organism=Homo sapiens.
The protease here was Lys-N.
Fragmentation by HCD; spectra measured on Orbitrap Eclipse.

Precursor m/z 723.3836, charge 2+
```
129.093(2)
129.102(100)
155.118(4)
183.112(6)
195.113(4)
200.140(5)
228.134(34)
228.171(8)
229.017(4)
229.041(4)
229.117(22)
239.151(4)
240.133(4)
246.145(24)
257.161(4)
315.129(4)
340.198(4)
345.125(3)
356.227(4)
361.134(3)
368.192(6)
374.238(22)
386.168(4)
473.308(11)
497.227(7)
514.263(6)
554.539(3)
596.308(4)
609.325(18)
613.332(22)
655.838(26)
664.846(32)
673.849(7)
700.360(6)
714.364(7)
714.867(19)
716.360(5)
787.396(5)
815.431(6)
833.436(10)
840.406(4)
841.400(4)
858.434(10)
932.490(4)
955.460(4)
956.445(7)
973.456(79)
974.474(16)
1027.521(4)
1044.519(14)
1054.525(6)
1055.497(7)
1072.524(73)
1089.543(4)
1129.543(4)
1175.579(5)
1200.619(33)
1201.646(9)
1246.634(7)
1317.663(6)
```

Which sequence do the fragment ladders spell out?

The precursor ion (m/z 723.3836, charge 2+) has a neutral mass of 1444.753 Da.

The y-ion series, read from the C-terminus, with a start of 19.018 (water plus a proton):
y2 246.145: +227.127 = a gap that could be A + R, or L/I + N, or Q + V
y3 374.238: +128.093 = K
y4 473.308: +99.070 = V
y? 833.436: +360.128 = a gap that this step does not resolve
y? 932.490: +99.054 = V
y? 1175.579: +243.089 = a gap that could be D + Q, or E + N, or G + W
y? 1246.634: +71.055 = A
y? 1317.663: +71.029 = A
Between the last y ion and the whole peptide (MH+): 128.10 = K

Take a proton (1.007) as the start and read the b series from the N-terminus:
b2 200.140: +199.133 = a gap that could be A + K
b? 514.263: +314.123 = a gap that could be Q + W
b? 613.332: +99.069 = V
b? 700.360: +87.028 = S
b? 787.396: +87.036 = S
b? 858.434: +71.038 = A
b? 973.456: +115.022 = D
b? 1072.524: +99.068 = V
b? 1200.619: +128.095 = K
What remains between the final b ion and the whole peptide (MH+, less water)? 227.13 = a gap that could be A + R, or L/I + N, or Q + V

The steps fix KAA[243.089 Da]VSSADVK[227.127 Da], where a mass stands for residues that they leave open.

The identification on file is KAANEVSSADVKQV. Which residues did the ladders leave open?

Gap 243.089 -> NE (243.086)
Gap 227.127 -> QV (227.127)
The peptide's calculated mass is 1444.752 Da.

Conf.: confident, 99%
Annotated peaks:
m/z 246.145: y2 +QV
m/z 374.238: y3 +K
m/z 473.308: y4 +V
m/z 833.436: y8
m/z 932.490: y9 +V
m/z 1175.579: y11 +NE
m/z 1246.634: y12 +A
m/z 1317.663: y13 +A
m/z 200.140: b2 +KA
m/z 514.263: b5 +ANE
m/z 613.332: b6 +V
m/z 700.360: b7 +S
m/z 787.396: b8 +S
m/z 858.434: b9 +A
m/z 973.456: b10 +D
m/z 1072.524: b11 +V
m/z 1200.619: b12 +K
m/z 664.846: b13^2+ +Q
m/z 228.134: y2-H2O
m/z 229.117: y2-NH3
m/z 356.227: y3-H2O
m/z 815.431: y8-H2O
m/z 1044.519: y10-NH3
m/z 183.112: b2-NH3
m/z 368.192: b4-NH3
m/z 497.227: b5-NH3
m/z 596.308: b6-NH3
m/z 840.406: b9-H2O
m/z 841.400: b9-NH3
m/z 955.460: b10-H2O
m/z 956.445: b10-NH3
m/z 1054.525: b11-H2O
m/z 1055.497: b11-NH3
m/z 655.838: b13-H2O^2+
m/z 714.867: prec-NH3^2+
m/z 228.171: internal-VK
m/z 257.161: internal-KQ
m/z 315.129: internal-ANE
m/z 361.134: internal-SSAD
m/z 386.168: internal-AANE